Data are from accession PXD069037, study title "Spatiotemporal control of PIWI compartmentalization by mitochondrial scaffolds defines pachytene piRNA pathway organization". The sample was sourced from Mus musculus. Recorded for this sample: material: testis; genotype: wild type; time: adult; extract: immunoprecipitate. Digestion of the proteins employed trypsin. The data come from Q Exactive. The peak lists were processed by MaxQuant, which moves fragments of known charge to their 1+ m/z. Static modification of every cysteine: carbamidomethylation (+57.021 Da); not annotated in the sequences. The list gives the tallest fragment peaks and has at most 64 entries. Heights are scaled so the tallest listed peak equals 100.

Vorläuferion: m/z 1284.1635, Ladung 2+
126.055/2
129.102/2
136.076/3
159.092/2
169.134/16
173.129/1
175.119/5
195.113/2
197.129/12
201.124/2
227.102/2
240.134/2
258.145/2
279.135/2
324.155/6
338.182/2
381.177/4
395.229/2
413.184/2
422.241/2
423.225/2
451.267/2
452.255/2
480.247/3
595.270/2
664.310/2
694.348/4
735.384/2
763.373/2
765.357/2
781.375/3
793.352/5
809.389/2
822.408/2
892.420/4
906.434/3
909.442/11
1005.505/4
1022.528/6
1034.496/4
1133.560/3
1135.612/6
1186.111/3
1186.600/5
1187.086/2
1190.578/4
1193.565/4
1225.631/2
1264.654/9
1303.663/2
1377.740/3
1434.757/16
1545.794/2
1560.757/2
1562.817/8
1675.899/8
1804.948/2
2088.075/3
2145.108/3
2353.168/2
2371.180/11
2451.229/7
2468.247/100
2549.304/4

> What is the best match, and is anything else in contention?
1. VPPEGPWELQGIELLSQNELYR (99%)

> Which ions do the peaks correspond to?
ion	m/z
immonium Y	136.076
immonium W	159.092
a2	169.134
int LS-CO	173.129
y1	175.119
int PP	195.113
b2	197.129
int LS	201.124
int PE	227.102
int PPE	324.155
y2	338.182
int PPEG	381.177
a4	395.229
int PWE	413.184
b4	423.225
y3	451.267
b5	480.247
int PPEGPW	664.310
y5	694.348
a7	735.384
b7	763.373
y6	822.408
b8	892.420
y7	909.442
b9	1005.505
y8	1022.528
b10	1133.560
y9	1135.612
y20^2+	1186.111
b11	1190.578
y21-H2O^2+	1225.631
y10	1264.654
b12	1303.663
y11	1377.740
y12	1434.757
b14	1545.794
y13	1562.817
y14	1675.899
y15	1804.948
y17	2088.075
y18	2145.108
y20-H2O	2353.168
y20	2371.180
y21-NH3	2451.229
y21	2468.247